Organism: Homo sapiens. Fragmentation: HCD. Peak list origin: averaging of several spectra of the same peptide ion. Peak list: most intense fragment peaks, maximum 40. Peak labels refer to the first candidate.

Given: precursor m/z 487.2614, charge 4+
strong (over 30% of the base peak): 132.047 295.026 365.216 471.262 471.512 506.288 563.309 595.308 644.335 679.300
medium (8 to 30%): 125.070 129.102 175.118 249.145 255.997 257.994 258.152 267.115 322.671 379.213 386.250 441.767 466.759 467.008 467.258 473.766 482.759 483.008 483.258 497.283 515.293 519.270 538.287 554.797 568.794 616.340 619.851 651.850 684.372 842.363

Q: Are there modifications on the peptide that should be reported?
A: Affirmative: oxidation on M12.

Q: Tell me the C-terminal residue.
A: Arginine, R.

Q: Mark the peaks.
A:
175.12: y1 +R
473.77: y7++
538.29: y8++ +E
595.31: y9++ +N
651.85: y10++ +I
386.25: b3 +RTK
515.29: b4 +E
644.34: b5 +E
322.67: b5++
379.21: b6++ +I
441.77: y7-CH4SO++
506.29: y8-CH4SO++
563.31: y9-CH4SO++
619.85: y10-CH4SO++
497.28: b4-H2O
249.15: b4-H2O++
616.34: a5
471.26: prec-CH4SO++++
482.76: prec-H2O++++
483.01: prec-NH3++++
471.51: prec-CH4SO++++ iso1
483.26: prec-NH3++++ iso1

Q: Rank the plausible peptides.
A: RTKEEINELNRM(ox)IQR [99%]

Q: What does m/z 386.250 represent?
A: You are looking at b3 at m/z 386.250, which corresponds to the first 3 residues (RTK), charge 1+.